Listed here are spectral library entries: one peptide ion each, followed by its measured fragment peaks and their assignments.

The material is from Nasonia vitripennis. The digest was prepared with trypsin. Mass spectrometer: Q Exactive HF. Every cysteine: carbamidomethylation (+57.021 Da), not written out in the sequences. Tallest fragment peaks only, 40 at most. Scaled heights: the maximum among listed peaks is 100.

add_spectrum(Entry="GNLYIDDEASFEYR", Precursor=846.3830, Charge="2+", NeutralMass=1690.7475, ions={120.081: (20, "F immonium"), 129.102: 23, 136.076: (43, "Y immonium"), 147.113: 14, 155.046: (11, "b2-NH3"), 159.113: 70, 172.072: (79, "b2"), 175.119: (25, "y1"), 187.108: 35, 207.113: 11, 240.134: 13, 249.160: (24, "LY-CO internal"), 257.161: (23, "a3"), 277.154: (12, "LY internal"), 285.156: (90, "b3"), 299.139: 12, 316.150: 16, 338.182: (18, "y2"), 387.188: 15, 403.198: 28, 420.225: (15, "a4"), 448.221: (20, "b4"), 467.224: (10, "y3"), 614.295: (10, "y4"), 701.324: (24, "y5"), 772.363: (26, "y6"), 878.480: 16, 899.964: 10, 900.479: 12, 901.400: (24, "y7"), 955.471: 13, 962.449: 10, 1010.984: 11, 1016.431: (34, "y8"), 1075.532: 12, 1131.460: (100, "y9"), 1204.600: 13, 1215.674: 10, 1244.542: (90, "y10"), 1407.606: (42, "y11")})
Probability: 99%

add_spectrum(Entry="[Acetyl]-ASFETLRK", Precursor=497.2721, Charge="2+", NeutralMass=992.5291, ions={70.066: 27, 72.081: 22, 74.061: (7, "T immonium"), 84.045: (9, "E-H2O immonium"), 84.081: (22, "K-NH3 immonium"), 86.097: (100, "L/I immonium"), 101.071: 7, 102.055: (8, "E immonium"), 104.053: 10, 110.071: 10, 114.055: (12, "b1"), 120.081: (63, "F immonium"), 129.102: (42, "y1-H2O"), 130.086: (11, "y1-NH3"), 136.075: 26, 147.113: (19, "y1"), 157.134: 6, 175.119: 13, 197.128: (6, "TL-H2O internal"), 199.180: 7, 201.087: (11, "b2"), 201.122: 5, 207.113: (34, "SF-CO internal"), 215.140: (10, "TL internal"), 217.137: 8, 235.107: (13, "SF internal"), 258.145: 7, 277.120: (5, "FE internal"), 302.149: 8, 330.143: (8, "b3-H2O"), 397.232: (15, "y6^2"), 416.296: (5, "y3"), 440.747: (26, "y7^2"), 488.252: 7, 517.345: (31, "y4"), 622.317: 6, 628.380: (7, "y5-H2O"), 646.387: (43, "y5"), 793.456: (12, "y6"), 880.491: (7, "y7")})
Probability: 99%

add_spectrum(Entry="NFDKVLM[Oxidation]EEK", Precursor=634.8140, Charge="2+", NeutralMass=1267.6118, ions={102.055: (14, "E immonium"), 110.072: 12, 120.081: (28, "F immonium"), 129.102: (100, "y1-H2O"), 130.086: (25, "y1-NH3"), 136.075: 36, 147.112: (43, "y1"), 157.097: 9, 157.133: 9, 169.133: 10, 175.120: 11, 197.128: 9, 226.118: 9, 234.123: (58, "a2"), 240.134: 15, 244.129: (11, "DK internal"), 244.165: 46, 258.144: (16, "y2-H2O"), 262.117: (22, "b2"), 276.158: (12, "y2"), 277.156: 12, 377.145: (11, "b3"), 488.219: (9, "b4-NH3"), 504.258: (12, "y8^2"), 552.230: (9, "y4"), 561.263: 9, 577.791: (13, "y9^2"), 582.784: 10, 594.301: 12, 601.322: (13, "y5-CH4SO"), 602.812: (36, "precursor-CH4SO^2"), 604.309: (10, "b5"), 626.304: (20, "precursor-NH3^2"), 638.850: 8, 665.319: (23, "y5"), 700.386: (12, "y6-CH4SO"), 764.386: (20, "y6"), 892.487: (13, "y7"), 943.508: (17, "y8-CH4SO"), 1007.505: (28, "y8")})
Probability: 99%